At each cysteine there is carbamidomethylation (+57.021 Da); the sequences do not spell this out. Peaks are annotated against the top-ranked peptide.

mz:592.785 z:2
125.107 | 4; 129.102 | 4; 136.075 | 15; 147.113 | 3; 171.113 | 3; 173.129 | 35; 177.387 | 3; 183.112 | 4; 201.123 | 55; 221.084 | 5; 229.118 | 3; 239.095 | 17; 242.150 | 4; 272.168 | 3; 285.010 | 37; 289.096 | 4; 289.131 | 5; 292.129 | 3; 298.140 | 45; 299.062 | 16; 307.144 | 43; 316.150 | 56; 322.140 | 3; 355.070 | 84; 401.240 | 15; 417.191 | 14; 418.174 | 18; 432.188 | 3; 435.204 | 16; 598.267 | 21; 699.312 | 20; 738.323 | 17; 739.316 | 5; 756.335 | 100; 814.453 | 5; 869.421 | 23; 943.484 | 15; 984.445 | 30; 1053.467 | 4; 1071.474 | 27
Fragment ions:
ion	m/z
y1 +K	147.113
y2 +C	307.144
y3 +Q	435.204
y4 +Y	598.267
y5 +T	699.312
y6 +G	756.335
y7 +I	869.421
y8 +D	984.445
y9 +S	1071.474
b2 +LS	201.123
b3 +D	316.150
y1-18	129.102
y2-18	289.131
y3-18	417.191
y3-17	418.174
y6-18	738.323
y6-17	739.316
y9-18	1053.467
b2-18	183.112
b3-18	298.140
a2	173.129
int. IG	171.113
int. DI	229.118
int. QC	289.096
int. YQ	292.129
int. GTY	322.140
imm. Y	136.075
Top hit: LSDIGTYQCK, confident, 99%
Modified residues: only the fixed ones; Molecular formula: C50H81N13O18S; Calculated mass: 1183.5543 Da; Intensity explained: 73%; Bonds covered: 9 of 9

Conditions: The analysed material came from Canis lupus familiaris. The study asks whether polarized epithelial cells release distinct types of small extracellular vesicles from their apical and basolateral sides. Small extracellular vesicles were isolated from the conditioned media of polarized MDCK cells grown on culture inserts and analysed by shotgun proteomics. Sample conditions: strain: MDCK; material: small extracellular vesicles (100,000 g pellet) from conditioned medium; medium: culture medium without fetal bovine serum. For digestion, trypsin was used. Instrument of acquisition: Q Exactive.